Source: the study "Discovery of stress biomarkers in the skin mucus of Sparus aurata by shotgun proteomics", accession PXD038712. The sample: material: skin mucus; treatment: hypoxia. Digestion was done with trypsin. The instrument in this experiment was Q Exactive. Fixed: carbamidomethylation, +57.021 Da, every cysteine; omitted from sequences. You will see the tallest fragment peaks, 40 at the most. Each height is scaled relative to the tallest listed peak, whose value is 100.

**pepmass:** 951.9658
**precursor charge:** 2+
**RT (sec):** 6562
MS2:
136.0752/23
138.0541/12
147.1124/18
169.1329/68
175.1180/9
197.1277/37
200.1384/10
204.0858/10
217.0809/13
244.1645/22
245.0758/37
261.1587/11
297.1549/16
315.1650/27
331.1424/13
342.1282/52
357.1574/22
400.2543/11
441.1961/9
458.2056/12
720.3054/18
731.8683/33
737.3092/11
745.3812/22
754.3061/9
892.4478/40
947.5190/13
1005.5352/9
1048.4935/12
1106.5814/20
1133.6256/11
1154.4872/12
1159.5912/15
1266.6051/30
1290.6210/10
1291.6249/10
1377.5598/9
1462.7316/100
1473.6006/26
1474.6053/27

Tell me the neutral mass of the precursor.
It is 1901.917 Da, since (m/z − 1.00728) × 2 gives that value.

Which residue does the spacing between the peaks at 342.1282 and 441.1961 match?
The step is 99.0679; valine (V) has residue mass 99.0684 and matches it.

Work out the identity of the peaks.
147.1124 = y1 +K | 244.1645 = y2 +P | 745.3812 = y7 | 892.4478 = y8 +F | 1005.5352 = y9 +I | 1106.5814 = y10 +T | 1266.6051 = y11 +C | 1462.7316 = y13 +PV | 731.8683 = y13++ | 245.0758 = b2 +DE | 342.1282 = b3 +P | 441.1961 = b4 +V | 217.0809 = a2 | 169.1329 = int(PV-CO) | 197.1277 = int(PV) | 261.1587 = int(IF) | 357.1574 = int(PVC) | 458.2056 = int(PVCT)

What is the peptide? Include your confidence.
* DEPVPVCTIFSQGTQPK | very strong, 99%